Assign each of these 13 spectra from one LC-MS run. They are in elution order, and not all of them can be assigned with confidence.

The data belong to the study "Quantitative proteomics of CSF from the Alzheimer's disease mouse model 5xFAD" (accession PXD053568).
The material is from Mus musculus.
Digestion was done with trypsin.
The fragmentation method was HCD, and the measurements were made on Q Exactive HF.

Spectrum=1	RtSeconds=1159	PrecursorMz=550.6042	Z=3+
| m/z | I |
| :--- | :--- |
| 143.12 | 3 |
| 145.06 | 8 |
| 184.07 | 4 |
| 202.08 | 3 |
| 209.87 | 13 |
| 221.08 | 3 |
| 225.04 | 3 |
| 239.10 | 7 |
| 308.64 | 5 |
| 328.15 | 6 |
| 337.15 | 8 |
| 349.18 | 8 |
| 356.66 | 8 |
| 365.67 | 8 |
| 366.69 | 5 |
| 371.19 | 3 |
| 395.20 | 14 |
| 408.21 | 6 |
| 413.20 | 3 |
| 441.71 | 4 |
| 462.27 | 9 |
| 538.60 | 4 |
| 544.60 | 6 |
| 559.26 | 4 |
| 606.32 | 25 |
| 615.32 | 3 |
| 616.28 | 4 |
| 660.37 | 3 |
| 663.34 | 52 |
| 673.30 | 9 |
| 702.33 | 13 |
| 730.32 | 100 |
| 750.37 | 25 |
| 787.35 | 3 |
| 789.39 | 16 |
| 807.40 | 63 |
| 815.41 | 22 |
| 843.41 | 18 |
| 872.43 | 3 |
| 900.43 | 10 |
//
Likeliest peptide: no confident match
Precursor neutral mass: 1648.791 Da

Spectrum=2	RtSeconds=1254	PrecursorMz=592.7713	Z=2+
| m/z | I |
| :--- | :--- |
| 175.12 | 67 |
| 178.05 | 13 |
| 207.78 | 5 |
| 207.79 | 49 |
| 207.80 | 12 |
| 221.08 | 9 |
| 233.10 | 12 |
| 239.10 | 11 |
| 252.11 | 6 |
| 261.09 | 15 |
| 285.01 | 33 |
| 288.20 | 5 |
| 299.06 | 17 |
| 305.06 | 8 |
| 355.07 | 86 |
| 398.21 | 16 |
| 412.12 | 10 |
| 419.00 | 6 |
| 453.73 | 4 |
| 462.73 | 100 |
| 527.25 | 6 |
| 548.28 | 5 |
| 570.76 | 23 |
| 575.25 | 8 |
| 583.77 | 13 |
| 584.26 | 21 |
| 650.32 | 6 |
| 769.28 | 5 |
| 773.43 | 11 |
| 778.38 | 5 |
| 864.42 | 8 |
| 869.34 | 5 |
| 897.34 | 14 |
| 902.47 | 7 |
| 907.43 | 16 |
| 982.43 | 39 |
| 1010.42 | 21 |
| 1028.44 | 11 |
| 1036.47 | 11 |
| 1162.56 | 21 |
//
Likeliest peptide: MEEQTQQIR with a sodium ion in place of a proton (+21.982 Da) (unlocalised) - good, 90%
Organism: Mus musculus
Precursor neutral mass: 1183.528 Da
Fragment matches: 175.12 [y1]; 288.20 [y2]; 412.12 [b3]; 527.25 [y8++]; 583.77 [parent-H2O++]; 584.26 [parent-NH3++]; 769.28 [b6]; 773.43 [y6]; 869.34 [a7]; 897.34 [b7]; 902.47 [y7]; 982.43 [a8]; 1010.42 [b8]; 1036.47 [y8-NH3]

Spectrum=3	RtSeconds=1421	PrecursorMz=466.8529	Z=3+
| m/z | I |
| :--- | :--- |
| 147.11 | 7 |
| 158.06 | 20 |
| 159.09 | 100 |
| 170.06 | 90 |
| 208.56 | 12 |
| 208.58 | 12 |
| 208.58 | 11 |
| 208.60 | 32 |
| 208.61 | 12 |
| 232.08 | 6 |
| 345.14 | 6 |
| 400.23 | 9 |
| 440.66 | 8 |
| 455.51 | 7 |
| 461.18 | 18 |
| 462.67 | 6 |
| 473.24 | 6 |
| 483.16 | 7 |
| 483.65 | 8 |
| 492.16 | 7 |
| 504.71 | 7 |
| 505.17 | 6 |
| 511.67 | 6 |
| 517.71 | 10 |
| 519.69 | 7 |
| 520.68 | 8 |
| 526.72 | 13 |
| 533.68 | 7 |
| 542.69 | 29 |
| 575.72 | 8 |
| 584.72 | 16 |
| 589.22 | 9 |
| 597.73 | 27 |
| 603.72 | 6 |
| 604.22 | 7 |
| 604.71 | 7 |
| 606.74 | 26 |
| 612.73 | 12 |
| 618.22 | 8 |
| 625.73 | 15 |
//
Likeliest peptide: WC[Carbamidomethyl]AVSEHENTK + a calcium ion in place of two protons (+37.947 Da) (site open) - speculative, 30%; anything else - fair, 70%
Precursor neutral mass: 1397.537 Da
Fragment matches: 147.11 [y1]; 159.09 [imm(W)]; 461.18 [parent-NH3+++]; 517.71 [y9-H2O++]; 526.72 [y9++]; 597.73 [y10-H2O++]; 606.74 [y10++]; 618.22 [b10-NH3++]

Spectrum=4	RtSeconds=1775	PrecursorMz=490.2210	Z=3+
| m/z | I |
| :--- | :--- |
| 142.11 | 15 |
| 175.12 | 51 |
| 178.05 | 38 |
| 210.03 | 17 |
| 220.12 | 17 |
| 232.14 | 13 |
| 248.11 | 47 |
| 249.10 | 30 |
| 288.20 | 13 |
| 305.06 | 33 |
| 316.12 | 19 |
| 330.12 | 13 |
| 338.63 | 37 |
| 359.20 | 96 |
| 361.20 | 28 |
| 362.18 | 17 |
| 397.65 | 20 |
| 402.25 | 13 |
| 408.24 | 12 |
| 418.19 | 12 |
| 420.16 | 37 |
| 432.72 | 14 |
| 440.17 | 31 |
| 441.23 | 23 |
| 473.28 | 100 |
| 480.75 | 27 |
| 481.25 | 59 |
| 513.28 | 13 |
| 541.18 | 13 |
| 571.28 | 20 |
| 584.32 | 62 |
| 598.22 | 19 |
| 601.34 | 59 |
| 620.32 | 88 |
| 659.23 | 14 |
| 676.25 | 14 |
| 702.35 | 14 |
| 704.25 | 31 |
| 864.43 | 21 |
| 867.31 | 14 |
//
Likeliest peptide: GGEHC[Carbamidomethyl]YYQGQIR picked at isotope +1 - firm, 99%
Modifications: carbamidomethylation on C5
Formula: C62H90N20O20S
Organism: Mus musculus
Precursor neutral mass: 1467.641 Da (M+1 peak)
Order not fixed by the main ion series: G1-C5, G9-Q10
Fragment matches: 175.12 [y1]; 288.20 [y2]; 473.28 [y4]; 541.18 [b5]; 584.32 [y5-NH3]; 601.34 [y5]; 676.25 [a6]; 704.25 [b6]; 867.31 [b7]

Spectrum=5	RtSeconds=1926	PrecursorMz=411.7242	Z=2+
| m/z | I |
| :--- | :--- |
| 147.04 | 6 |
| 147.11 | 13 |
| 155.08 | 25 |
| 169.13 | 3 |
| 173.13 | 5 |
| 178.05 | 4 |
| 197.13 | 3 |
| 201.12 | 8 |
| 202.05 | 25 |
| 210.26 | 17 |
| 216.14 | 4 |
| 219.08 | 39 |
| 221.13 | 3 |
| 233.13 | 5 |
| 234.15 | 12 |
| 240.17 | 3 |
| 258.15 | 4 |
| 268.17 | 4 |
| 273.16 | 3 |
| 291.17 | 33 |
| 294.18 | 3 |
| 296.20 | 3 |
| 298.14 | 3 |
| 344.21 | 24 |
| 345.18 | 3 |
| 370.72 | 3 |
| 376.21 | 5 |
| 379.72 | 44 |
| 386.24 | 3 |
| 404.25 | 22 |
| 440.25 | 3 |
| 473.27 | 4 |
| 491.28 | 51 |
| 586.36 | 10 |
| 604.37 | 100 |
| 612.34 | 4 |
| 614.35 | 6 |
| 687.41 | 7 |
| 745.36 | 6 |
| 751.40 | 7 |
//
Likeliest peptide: AM[Oxidation]LSLGSK - firm, 99%
Modifications: oxidation on M2
Formula: C34H63N9O12S
Precursor neutral mass: 821.434 Da
Order not fixed by the main ion series: none
Fragment matches: 147.11 [y1]; 155.08 [b2-CH4SO]; 173.13 [int(LS-CO)]; 201.12 [int(LS)]; 216.14 [y2-H2O]; 219.08 [b2]; 234.15 [y2]; 258.15 [int(SLG)]; 268.17 [b3-CH4SO]; 273.16 [y3-H2O]; 291.17 [y3]; 344.21 [y7-CH4SO++]; 345.18 [int(SLGS)]; 376.21 [y7++]; 379.72 [parent-CH4SO++]; 386.24 [y4-H2O]; 404.25 [y4]; 473.27 [y5-H2O]; 491.28 [y5]; 586.36 [y6-H2O]; 604.37 [y6]; 612.34 [b7-CH4SO]; 687.41 [y7-CH4SO]; 751.40 [y7]

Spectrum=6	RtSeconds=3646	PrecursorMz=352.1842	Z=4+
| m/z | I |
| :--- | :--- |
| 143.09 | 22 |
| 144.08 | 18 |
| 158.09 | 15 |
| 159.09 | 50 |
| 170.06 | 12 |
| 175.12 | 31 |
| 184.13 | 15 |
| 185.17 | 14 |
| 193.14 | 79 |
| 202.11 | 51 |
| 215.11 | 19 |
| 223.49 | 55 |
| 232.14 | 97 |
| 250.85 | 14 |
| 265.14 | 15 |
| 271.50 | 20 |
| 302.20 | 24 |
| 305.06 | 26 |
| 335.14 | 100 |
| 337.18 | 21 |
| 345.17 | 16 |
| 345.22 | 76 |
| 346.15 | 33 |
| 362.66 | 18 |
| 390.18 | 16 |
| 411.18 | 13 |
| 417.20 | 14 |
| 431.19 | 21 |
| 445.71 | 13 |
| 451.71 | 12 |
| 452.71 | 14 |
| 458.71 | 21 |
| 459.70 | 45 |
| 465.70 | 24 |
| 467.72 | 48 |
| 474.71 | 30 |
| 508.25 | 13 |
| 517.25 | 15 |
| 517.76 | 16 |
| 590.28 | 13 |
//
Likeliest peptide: VISLSGEHSIIGR with a calcium ion in place of two protons (+37.947 Da) (unlocalised) - tentative, 40%; anything else - tentative, 60%
Precursor neutral mass: 1404.708 Da
Fragment matches: 158.09 [y1-NH3]; 175.12 [y1]; 185.17 [a2]; 215.11 [y2-NH3]; 232.14 [y2]; 345.22 [y3]; 431.19 [b8++]; 465.70 [b9-H2O++]; 474.71 [b9++]

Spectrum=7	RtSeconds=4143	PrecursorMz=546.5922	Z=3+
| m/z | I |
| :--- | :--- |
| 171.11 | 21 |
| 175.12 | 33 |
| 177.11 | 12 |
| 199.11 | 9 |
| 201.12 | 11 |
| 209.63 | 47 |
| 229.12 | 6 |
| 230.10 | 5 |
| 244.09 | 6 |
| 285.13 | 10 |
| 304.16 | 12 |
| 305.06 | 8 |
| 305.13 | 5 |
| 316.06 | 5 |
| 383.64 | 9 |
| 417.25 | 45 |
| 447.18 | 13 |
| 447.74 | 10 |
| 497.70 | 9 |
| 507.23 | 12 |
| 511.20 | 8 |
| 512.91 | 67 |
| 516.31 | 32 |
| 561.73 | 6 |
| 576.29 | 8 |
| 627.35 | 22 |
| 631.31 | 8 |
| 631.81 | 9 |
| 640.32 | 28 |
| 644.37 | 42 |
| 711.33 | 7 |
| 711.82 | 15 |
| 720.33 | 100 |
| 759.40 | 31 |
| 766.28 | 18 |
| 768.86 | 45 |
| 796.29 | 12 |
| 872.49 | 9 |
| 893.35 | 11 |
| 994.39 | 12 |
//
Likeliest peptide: TPC[Carbamidomethyl]QQELDQVLER with a sodium ion in place of a proton (+21.982 Da); the site is not settled - good, 90%
Organism: Mus musculus
Precursor neutral mass: 1636.755 Da
Fragment matches: 171.11 [a2]; 175.12 [y1]; 199.11 [b2]; 201.12 [int(LD-CO)]; 229.12 [int(LD)]; 244.09 [int(DQ)]; 304.16 [y2]; 417.25 [y3]; 512.91 [y12+++]; 516.31 [y4]; 576.29 [y9++]; 627.35 [y5-NH3]; 631.31 [y10-H2O++]; 631.81 [y10-NH3++]; 640.32 [y10++]; 644.37 [y5]; 711.33 [y11-H2O++]; 711.82 [y11-NH3++]; 720.33 [y11++]; 759.40 [y6]; 766.28 [b6]; 768.86 [y12++]; 872.49 [y7]; 994.39 [b8]

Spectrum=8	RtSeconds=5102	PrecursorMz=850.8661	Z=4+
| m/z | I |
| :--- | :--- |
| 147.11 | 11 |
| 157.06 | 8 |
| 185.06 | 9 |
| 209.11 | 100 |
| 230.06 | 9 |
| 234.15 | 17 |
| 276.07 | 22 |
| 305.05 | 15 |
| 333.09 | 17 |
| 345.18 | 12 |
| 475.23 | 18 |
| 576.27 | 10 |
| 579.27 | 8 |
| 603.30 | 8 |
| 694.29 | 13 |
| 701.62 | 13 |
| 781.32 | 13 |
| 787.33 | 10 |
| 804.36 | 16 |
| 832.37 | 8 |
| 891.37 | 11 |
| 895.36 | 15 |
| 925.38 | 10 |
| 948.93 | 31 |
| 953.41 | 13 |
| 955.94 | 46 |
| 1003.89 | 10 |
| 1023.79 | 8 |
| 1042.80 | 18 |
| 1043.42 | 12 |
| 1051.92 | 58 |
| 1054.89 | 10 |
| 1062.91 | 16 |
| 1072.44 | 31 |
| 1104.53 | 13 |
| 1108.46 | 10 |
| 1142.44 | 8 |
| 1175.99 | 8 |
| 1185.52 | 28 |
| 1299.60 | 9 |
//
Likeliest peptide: no reliable match
Precursor neutral mass: 3399.435 Da

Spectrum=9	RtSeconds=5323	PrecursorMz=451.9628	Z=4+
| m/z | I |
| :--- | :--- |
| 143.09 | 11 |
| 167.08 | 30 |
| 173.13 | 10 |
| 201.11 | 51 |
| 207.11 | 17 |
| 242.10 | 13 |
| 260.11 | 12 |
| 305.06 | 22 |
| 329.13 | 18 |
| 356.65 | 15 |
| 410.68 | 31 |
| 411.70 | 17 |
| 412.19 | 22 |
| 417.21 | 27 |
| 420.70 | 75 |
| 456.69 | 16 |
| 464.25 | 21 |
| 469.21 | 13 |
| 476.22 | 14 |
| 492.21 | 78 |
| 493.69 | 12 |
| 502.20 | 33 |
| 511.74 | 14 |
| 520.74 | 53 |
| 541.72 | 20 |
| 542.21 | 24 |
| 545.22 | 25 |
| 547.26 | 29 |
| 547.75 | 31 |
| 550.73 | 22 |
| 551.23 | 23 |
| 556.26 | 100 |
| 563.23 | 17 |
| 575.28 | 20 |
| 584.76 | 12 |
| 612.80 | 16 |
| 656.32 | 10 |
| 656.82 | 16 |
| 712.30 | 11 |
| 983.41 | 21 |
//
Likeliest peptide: QMSFSLAAEPIQGPYK + a calcium ion in place of two protons (+37.947 Da) (site open) - tentative, 40%; anything else - tentative, 60%
Precursor neutral mass: 1803.822 Da
Fragment matches: 242.10 [b2-H2O]; 260.11 [b2]; 329.13 [b3-H2O]; 464.25 [y4]; 476.22 [y8-H2O++]; 511.74 [y9-H2O++]; 520.74 [y9++]; 547.26 [y10-H2O++]; 547.75 [y10-H2O++ isotope]; 556.26 [y10++]; 563.23 [b5-H2O]; 575.28 [y5-NH3]; 612.80 [y11++]; 656.32 [y12++]; 656.82 [y12++ isotope]

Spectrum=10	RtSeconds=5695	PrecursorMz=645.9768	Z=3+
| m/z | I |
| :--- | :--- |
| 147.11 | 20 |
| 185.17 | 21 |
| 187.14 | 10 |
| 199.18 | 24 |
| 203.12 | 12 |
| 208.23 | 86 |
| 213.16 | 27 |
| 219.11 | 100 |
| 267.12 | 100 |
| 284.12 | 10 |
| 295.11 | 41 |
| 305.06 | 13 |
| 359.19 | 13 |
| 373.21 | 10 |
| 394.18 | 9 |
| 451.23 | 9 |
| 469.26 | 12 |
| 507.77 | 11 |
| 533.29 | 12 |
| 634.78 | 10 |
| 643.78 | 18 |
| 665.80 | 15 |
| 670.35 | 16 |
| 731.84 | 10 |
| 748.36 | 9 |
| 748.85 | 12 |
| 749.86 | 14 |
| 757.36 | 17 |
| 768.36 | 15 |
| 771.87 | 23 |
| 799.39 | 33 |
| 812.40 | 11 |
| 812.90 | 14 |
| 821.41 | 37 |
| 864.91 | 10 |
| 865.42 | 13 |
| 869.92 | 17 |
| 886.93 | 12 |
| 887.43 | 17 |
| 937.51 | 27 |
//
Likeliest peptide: YMVLVPSQLYTETPEK plus a calcium ion in place of two protons (+37.947 Da), site not determined - tentative, 40%; anything else - tentative, 60%
Precursor neutral mass: 1934.909 Da
Fragment matches: 147.11 [y1]; 267.12 [a2]; 295.11 [b2]; 373.21 [y3]; 394.18 [b3]; 665.80 [y11++]; 771.87 [y13++]; 812.40 [y14-H2O++]; 812.90 [y14-NH3++]; 821.41 [y14++]; 886.93 [y15++]; 887.43 [y15++ isotope]

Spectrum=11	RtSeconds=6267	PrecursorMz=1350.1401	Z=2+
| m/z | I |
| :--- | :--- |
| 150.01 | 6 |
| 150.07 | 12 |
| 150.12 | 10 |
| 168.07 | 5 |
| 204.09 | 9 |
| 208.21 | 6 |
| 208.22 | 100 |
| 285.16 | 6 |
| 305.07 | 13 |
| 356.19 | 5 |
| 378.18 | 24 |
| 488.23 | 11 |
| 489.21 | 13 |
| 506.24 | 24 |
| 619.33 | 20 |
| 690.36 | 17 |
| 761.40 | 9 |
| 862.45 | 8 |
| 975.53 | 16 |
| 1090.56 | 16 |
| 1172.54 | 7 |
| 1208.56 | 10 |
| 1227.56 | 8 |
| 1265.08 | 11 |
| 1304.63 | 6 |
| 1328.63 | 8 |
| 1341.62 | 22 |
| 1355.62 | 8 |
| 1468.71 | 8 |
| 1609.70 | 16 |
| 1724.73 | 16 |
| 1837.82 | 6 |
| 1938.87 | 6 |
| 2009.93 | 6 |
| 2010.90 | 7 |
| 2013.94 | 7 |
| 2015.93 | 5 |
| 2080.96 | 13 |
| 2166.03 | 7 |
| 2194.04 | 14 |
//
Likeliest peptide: AVNAC[Carbamidomethyl]GINC[Carbamidomethyl]SALLQDDITAAIQC[Carbamidomethyl]AK with a sodium ion in place of a proton (+21.982 Da); the site is not settled - good, 90%
Organism: Mus musculus
Precursor neutral mass: 2698.266 Da
Fragment matches: 285.16 [b3]; 356.19 [b4]; 378.18 [y3]; 488.23 [y4-H2O]; 489.21 [y4-NH3]; 506.24 [y4]; 619.33 [y5]; 690.36 [y6]; 761.40 [y7]; 862.45 [y8]; 975.53 [y9]; 1090.56 [y10]; 1172.54 [y21++]; 1227.56 [y11]; 1265.08 [y23++]; 1341.62 [parent-NH3++]; 1355.62 [y12]; 1468.71 [y13]; 1609.70 [b15]; 1724.73 [b16]; 1837.82 [b17]; 1938.87 [b18]; 2009.93 [b19]; 2013.94 [y18]; 2080.96 [b20]; 2166.03 [y20-H2O]; 2194.04 [b21]

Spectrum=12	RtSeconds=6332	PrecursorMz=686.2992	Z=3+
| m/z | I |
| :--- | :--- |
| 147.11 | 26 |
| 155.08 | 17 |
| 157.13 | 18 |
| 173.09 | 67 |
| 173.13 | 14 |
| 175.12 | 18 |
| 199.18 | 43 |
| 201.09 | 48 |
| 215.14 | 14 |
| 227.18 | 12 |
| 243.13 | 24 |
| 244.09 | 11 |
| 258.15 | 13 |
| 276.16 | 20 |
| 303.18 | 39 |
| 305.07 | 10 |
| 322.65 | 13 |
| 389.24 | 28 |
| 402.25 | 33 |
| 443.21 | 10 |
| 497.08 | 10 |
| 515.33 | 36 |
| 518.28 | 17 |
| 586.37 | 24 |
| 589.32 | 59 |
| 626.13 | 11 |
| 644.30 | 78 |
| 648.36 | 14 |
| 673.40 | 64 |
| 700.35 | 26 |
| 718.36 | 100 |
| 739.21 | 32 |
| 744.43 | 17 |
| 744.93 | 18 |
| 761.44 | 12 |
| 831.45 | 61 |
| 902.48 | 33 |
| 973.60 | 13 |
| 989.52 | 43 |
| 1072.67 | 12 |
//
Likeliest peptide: AEDQELESLSAIEAELEK + an iron(III) ion in place of three protons (+52.911 Da) (site open) - good, 90%
Organism: Mus musculus
Precursor neutral mass: 2055.876 Da
Fragment matches: 147.11 [y1]; 173.09 [a2]; 201.09 [b2]; 215.14 [int(LE-CO)]; 243.13 [int(LE)]; 244.09 [int(DQ)]; 258.15 [y2-H2O]; 276.16 [y2]; 389.24 [y3]; 443.21 [int(IEAE)]; 518.28 [y4]; 589.32 [y5]; 626.13 [b5]; 700.35 [y6-H2O]; 718.36 [y6]; 739.21 [b6]; 831.45 [y7]; 902.48 [y8]; 989.52 [y9]

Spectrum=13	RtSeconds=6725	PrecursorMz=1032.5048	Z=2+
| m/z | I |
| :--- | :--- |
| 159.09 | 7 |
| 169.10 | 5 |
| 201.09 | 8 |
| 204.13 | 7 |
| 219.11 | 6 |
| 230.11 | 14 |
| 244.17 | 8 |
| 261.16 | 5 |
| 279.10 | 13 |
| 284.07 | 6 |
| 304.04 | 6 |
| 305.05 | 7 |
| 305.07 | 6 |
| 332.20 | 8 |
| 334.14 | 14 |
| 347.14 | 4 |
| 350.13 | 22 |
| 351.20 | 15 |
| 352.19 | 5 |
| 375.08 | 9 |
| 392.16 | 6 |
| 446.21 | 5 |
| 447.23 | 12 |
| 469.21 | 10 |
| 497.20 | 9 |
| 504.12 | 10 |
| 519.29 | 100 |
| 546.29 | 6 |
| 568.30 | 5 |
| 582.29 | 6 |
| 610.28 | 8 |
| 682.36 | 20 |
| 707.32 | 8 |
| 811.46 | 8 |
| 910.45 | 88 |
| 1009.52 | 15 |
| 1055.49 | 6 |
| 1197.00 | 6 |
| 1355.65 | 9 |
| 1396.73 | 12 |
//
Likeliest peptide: no peptide assigned
Precursor neutral mass: 2062.995 Da